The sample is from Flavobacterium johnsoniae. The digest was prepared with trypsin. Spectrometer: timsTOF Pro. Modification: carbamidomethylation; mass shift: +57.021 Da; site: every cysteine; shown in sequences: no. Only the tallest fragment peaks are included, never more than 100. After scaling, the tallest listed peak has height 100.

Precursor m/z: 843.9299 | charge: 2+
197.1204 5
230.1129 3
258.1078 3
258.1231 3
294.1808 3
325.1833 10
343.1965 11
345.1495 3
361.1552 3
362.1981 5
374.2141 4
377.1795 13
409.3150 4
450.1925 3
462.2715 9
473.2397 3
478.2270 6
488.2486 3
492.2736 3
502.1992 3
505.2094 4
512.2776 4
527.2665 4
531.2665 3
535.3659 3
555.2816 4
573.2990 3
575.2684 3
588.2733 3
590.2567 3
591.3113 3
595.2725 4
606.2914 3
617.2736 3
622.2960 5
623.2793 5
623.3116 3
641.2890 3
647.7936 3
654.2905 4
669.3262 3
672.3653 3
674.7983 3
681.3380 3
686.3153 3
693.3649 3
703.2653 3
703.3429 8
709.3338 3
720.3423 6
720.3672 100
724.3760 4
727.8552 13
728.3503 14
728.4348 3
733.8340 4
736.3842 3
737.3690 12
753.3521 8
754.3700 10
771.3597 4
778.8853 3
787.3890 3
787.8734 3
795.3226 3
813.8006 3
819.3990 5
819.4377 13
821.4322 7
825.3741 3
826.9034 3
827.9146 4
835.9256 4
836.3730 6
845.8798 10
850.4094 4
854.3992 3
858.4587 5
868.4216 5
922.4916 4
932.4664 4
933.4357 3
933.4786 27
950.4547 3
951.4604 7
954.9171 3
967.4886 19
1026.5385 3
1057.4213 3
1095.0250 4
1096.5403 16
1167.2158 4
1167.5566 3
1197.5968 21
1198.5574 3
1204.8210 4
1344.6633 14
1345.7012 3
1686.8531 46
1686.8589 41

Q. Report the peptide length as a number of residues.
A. It contains 14 residues.

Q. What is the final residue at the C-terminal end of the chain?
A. Lysine, symbol K.

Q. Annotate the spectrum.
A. 230.11: int. TQ | 325.18: b3-H2O+ | 343.20: b3+ | 362.20: y3+ | 377.18: int. TQF | 473.24: b4-NH3+ | 478.23: int. TQFT | 573.30: b5-H2O+ | 591.31: b5+ | 606.29: y5-NH3+ | 623.31: y5+ | 703.34: y6-NH3+ | 720.37: y6+ | 727.86: y12-H2O++ | 728.35: y12-NH3++ | 754.37: b6+ | 778.89: y13-NH3++ | 787.39: y13++ | 819.44: y7+ | 850.41: b7-H2O+ | 868.42: b7+ | 933.48: y8+ | 950.45: b8-NH3+ | 967.49: b8+ | 1096.54: y9+ | 1197.60: y10+ | 1344.66: y11+ | 1686.85: prec+

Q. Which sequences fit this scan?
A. {"ITQFTYNVPNFNTK": "99%"}

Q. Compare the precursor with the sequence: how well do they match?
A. Expected m/z 843.9279; deviation +2.3 ppm.